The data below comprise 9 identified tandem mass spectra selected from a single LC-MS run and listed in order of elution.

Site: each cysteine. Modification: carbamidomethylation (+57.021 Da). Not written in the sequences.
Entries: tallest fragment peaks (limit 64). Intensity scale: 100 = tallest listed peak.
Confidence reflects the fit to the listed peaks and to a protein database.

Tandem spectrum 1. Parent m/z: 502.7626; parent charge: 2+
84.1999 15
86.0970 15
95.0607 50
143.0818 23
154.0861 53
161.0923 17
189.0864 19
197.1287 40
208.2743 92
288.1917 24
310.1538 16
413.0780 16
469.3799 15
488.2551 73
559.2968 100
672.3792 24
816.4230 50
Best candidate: STGSLAGQAGR (0.90)
Chemical formula: C39H69N15O16
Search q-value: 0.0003
Protein: 6-deoxyerythronolide-B synthase (RAM_03160, A0A9R0NR59)
Protein positions: 2164-2174
Taxon: Amycolatopsis mediterranei
What each peak is:
mz,ion
559.2968,y_6
488.2551,y_5
816.4230,y_9
672.3792,y_7
189.0864,b_2
161.0923,a_2
86.0970,immonium L/I

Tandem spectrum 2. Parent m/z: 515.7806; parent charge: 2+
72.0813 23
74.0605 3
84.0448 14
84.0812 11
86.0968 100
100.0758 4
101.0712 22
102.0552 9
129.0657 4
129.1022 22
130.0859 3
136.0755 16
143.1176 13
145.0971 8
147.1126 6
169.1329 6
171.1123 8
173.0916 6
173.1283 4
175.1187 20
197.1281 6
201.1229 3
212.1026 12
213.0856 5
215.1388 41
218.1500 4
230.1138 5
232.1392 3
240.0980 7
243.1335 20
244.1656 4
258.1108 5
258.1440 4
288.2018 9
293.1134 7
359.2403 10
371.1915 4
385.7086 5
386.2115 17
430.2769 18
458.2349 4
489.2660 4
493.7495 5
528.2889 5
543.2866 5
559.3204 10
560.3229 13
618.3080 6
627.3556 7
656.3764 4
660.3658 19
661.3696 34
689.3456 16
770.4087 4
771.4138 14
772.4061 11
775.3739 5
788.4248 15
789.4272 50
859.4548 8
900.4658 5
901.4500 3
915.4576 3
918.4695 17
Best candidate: IEQTEAALR (0.99)
Chemical formula: C43H75N13O16
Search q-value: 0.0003
Protein: PA containing protein (RAM_04395, A0A9R0U696)
Protein positions: 169-177
Taxon: Amycolatopsis mediterranei
What each peak is:
mz,ion
86.0968,immonium L/I
215.1388,a_2
101.0712,immonium Q
175.1187,y_1
243.1335,b_2
660.3658,y_6
430.2769,y_4
788.4248,y_7
84.0448,immonium E-H2O
559.3204,y_5
359.2403,y_3
288.2018,y_2
102.0552,immonium E
385.7086,y_7-H2O++
371.1915,b_3
770.4087,y_7-H2O
74.0605,immonium T

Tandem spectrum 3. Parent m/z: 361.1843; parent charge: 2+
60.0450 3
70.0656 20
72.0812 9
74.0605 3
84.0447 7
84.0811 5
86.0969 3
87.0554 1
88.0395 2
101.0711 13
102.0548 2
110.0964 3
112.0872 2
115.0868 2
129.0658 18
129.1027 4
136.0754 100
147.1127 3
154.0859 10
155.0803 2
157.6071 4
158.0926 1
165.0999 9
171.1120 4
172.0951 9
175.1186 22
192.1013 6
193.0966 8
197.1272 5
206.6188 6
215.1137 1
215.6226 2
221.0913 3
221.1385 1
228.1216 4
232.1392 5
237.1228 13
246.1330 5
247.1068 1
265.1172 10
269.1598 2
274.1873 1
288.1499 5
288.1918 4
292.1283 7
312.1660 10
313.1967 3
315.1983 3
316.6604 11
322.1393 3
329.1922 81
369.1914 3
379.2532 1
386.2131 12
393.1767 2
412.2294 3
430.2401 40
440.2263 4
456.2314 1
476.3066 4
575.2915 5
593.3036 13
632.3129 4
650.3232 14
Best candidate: AGYTPGR (0.99)
Chemical formula: C31H48N10O10
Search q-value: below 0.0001
Protein: Enolase (eno, A0A9R0UDF2)
Protein positions: 229-235
Taxon: Amycolatopsis mediterranei
What each peak is:
mz,ion
136.0754,immonium Y
329.1922,y_3
430.2401,y_4
175.1186,y_1
70.0656,immonium P
129.0658,b_2
650.3232,y_6
593.3036,y_5
101.0711,a_2
237.1228,internal-YT-CO
316.6604,y_6-H2O++
312.1660,y_3-NH3
265.1172,internal-YT
193.0966,internal-GY-CO
292.1283,b_3
206.6188,y_4-H2O++
232.1392,y_2
575.2915,y_5-H2O
288.1499,y_5-H2O++
632.3129,y_6-H2O
322.1393,internal-GYT
74.0605,immonium T
412.2294,y_4-H2O
221.0913,internal-GY
112.0872,immonium R-NH3
393.1767,b_4
215.6226,y_4++
155.0803,internal-PG
215.1137,y_2-NH3
247.1068,internal-YT-H2O
158.0926,y_1-NH3

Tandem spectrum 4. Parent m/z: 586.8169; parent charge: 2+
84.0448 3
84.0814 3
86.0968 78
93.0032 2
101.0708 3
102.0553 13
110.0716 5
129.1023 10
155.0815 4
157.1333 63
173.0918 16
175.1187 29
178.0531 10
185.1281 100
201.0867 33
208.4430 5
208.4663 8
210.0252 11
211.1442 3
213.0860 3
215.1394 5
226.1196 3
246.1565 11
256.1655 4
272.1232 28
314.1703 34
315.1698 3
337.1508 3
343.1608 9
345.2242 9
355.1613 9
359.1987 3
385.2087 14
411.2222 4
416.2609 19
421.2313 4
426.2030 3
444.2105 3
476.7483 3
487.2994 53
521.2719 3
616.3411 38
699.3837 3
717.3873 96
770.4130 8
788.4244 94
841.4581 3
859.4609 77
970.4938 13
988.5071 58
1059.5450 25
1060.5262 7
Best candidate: LAEAATEAAVAR (0.99)
Chemical formula: C49H85N15O18
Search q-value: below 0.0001
Protein: Acyl-CoA dehydrogenase (RAM_12600, A0A9R0U7Y7)
Protein positions: 291-302
Taxon: Amycolatopsis mediterranei
What each peak is:
mz,ion
185.1281,b_2
717.3873,y_7
788.4244,y_8
86.0968,immonium L/I
859.4609,y_9
157.1333,a_2
988.5071,y_10
487.2994,y_5
616.3411,y_6
314.1703,b_3
201.0867,internal-AE
175.1187,y_1
272.1232,internal-AEA
1059.5450,y_11
416.2609,y_4
173.0918,internal-AT
385.2087,b_4
970.4938,y_10-H2O
102.0553,immonium E
246.1565,y_2
343.1608,internal-AEAA
345.2242,y_3
770.4130,y_8-H2O
155.0815,internal-AT-H2O
421.2313,y_9-H2O++
521.2719,y_11-H2O++
359.1987,y_7++
699.3837,y_7-H2O
84.0448,immonium E-H2O
841.4581,y_9-H2O

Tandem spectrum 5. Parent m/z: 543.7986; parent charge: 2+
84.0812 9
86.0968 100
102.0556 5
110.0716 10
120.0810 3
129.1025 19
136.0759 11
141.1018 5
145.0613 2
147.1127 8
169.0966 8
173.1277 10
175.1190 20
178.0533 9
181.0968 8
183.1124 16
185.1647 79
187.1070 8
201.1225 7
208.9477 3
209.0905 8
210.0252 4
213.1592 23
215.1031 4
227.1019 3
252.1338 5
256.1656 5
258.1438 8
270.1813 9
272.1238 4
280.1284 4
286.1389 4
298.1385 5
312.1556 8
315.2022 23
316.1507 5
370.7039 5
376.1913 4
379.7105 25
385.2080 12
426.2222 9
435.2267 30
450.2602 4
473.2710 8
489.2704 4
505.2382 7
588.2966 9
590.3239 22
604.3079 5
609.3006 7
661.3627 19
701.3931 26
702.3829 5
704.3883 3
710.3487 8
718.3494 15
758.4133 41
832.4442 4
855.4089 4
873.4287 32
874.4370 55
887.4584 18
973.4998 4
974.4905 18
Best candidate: LVGVNVNTDR (0.99)
Chemical formula: C45H79N15O16
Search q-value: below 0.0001
Protein: Cell division FtsK/SpoIIIE (RAM_45890, A0A9R0P770)
Protein positions: 468-477
Taxon: Amycolatopsis mediterranei
What each peak is:
mz,ion
86.0968,immonium L/I
185.1647,a_2
874.4370,y_8
213.1592,b_2
175.1190,y_1
718.3494,y_6
270.1813,b_3
505.2382,y_4
256.1656,internal-VGV
604.3079,y_5
973.4998,y_9

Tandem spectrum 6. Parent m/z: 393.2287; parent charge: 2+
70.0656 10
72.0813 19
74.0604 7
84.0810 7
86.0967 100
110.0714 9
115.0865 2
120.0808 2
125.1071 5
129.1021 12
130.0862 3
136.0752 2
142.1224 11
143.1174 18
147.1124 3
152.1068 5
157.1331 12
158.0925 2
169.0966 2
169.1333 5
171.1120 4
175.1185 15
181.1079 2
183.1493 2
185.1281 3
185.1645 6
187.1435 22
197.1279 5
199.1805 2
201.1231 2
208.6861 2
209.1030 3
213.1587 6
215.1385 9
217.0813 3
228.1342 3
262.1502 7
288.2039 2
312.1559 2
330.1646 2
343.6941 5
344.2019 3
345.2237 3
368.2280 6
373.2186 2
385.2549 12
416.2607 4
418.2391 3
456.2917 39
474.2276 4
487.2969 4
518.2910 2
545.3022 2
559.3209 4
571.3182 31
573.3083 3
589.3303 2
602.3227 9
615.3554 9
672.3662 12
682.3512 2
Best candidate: LTDAPLR (0.99)
Chemical formula: C34H60N10O11
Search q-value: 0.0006
Protein: Acetyltransferase (RAM_40950, A0A9R0P5N3)
Protein positions: 148-154
Taxon: Amycolatopsis mediterranei
What each peak is:
mz,ion
86.0967,immonium L/I
456.2917,y_4
571.3182,y_5
187.1435,a_2
175.1185,y_1
672.3662,y_6
385.2549,y_3
70.0656,immonium P
215.1385,b_2
74.0604,immonium T
368.2280,y_3-NH3
197.1279,b_2-H2O
217.0813,internal-TD
312.1559,b_3-H2O
158.0925,y_1-NH3
288.2039,y_2
169.0966,internal-AP
330.1646,b_3

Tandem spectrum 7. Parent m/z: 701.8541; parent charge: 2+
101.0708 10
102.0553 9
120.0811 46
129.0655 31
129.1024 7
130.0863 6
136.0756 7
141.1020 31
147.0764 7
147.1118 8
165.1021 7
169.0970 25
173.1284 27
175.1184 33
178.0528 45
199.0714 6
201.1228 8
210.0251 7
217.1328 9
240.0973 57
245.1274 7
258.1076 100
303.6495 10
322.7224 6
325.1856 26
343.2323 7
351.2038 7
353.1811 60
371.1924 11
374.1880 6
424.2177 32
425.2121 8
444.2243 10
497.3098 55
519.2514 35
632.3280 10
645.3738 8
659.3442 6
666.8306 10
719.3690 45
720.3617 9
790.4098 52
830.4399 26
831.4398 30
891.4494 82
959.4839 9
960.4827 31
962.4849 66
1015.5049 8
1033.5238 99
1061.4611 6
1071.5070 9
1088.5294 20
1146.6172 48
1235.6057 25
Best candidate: APFQEGEFPGPVK (0.99)
Chemical formula: C66H95N15O19
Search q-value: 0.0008
Protein: Threonine dehydrogenase and related Zn-dependent dehydrogenase (RAM_42890, A0A9R0P6B6)
Protein positions: 60-72
Taxon: Amycolatopsis mediterranei
What each peak is:
mz,ion
497.3098,y_5
120.0811,immonium F
141.1020,a_2
830.4399,y_8
169.0970,b_2
444.2243,b_4
101.0708,immonium Q
102.0553,immonium E
959.4839,y_9
147.1118,y_1
343.2323,y_3
129.1024,y_1-H2O
130.0863,y_1-NH3
Probably mixed in: EQIAATASISAADR, charge 2, m/z 702.36; its peaks: y_1 175.1184, b_2 258.1076, b_3 371.1924, y_5 519.2514, y_7 719.3690, y_8 790.4098, y_9 891.4494, y_10 962.4849, y_11 1033.5238, y_12 1146.6172

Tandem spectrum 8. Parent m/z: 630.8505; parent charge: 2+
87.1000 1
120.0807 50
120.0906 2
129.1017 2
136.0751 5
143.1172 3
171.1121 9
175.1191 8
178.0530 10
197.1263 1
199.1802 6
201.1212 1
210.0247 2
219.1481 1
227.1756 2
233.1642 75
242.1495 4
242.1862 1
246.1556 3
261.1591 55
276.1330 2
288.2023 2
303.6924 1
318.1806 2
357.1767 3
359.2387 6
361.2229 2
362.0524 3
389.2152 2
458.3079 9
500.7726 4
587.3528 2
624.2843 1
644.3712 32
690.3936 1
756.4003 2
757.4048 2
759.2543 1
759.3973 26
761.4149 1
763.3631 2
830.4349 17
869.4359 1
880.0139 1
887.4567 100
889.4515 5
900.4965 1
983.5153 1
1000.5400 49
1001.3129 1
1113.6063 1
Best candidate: FLIGADGEVLAR (0.99)
Chemical formula: C57H93N15O17
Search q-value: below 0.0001
Protein: Glutathione peroxidase (RAM_08375, A0A9R0NT89)
Protein positions: 129-140
Taxon: Amycolatopsis mediterranei
What each peak is:
mz,ion
887.4567,y_9
233.1642,a_2
261.1591,b_2
120.0807,immonium F
1000.5400,y_10
644.3712,y_6
759.3973,y_7
830.4349,y_8
458.3079,y_4
171.1121,internal-IG
175.1191,y_1
199.1802,internal-LI-CO
359.2387,y_3
500.7726,y_10++
242.1495,internal-IGA
357.1767,internal-IGAD
143.1172,internal-IG-CO
246.1556,y_2
227.1756,internal-LI
587.3528,y_5
983.5153,y_10-NH3

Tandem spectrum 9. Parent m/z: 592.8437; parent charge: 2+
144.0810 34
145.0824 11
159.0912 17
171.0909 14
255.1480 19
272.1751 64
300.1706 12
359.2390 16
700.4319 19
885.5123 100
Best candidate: WINALLDALR (0.90)
Chemical formula: C55H89N15O14
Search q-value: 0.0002
Protein: Thioredoxin (RAM_08135, A0A9R0NT37)
Protein positions: 159-168
Taxon: Amycolatopsis mediterranei
What each peak is:
mz,ion
885.5123,y_8
272.1751,a_2
700.4319,y_6
159.0912,immonium W
359.2390,y_3
300.1706,b_2

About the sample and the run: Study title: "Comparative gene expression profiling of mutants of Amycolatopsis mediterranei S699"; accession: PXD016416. Source organism: Amycolatopsis mediterranei S699. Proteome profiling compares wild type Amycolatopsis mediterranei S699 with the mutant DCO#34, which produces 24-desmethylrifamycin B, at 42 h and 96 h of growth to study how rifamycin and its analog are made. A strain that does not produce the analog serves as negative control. Conditions of this sample: material: cells. Proteins were subjected to digestion with trypsin. Source instrument: Q Exactive.